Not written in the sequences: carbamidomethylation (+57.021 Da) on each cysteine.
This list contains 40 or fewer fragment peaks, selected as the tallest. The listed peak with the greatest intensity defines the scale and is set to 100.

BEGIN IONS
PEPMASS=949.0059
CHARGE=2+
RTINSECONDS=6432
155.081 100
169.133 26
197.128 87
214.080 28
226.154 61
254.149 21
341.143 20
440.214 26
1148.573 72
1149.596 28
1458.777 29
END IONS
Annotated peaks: 1148.573 [y11], 341.143 [b4], 440.214 [b5 +V], 254.149 [internal PGV]
Peptide call: ADPGVPVIPYLLGAGTDNK
Reliability: 60%
Lower-ranked matches: none close

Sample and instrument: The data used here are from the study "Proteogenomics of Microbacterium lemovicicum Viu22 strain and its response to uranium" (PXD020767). Sample species: Microbacterium sp. LEw-1055. Experimental condition: strain: Viu22. Protein cleavage by trypsin. The peptides were measured on Q Exactive HF.